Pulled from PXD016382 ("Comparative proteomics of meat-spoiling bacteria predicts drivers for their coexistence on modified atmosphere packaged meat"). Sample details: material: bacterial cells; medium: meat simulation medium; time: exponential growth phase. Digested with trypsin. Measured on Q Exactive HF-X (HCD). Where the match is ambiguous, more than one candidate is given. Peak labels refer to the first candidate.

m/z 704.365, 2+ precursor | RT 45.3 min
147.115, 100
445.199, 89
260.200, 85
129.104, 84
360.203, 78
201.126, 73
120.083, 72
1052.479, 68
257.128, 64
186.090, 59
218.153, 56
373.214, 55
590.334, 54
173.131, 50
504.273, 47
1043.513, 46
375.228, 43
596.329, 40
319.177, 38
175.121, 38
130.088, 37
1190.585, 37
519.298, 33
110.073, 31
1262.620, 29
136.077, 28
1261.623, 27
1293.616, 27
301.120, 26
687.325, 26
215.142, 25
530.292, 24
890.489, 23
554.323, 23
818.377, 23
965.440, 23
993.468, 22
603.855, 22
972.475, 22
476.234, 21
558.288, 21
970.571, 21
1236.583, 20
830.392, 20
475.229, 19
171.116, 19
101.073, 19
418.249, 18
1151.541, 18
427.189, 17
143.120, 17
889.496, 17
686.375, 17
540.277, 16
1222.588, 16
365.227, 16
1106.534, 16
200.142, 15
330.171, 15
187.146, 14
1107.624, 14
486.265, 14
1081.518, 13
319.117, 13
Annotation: 147.115 = y1; 218.153 = y2; 365.227 = y3; 596.329 = y10++; 330.171 = b3; 972.475 = b8; 1043.513 = b9; 1190.585 = b10; 1261.623 = b11; 129.104 = y1-H2O; 130.088 = y1-NH3; 200.142 = y2-H2O; 201.126 = y2-NH3; 418.249 = y4-H2O; 120.083 = imm(F); 1262.620 = b11 13C
Proposed peptide: SEIREVEEAFAK (prob. 90%)
Calculated mass: 1406.7042 Da | Share of listed intensity explained: 32% | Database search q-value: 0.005 | Observed mass: 1406.715 Da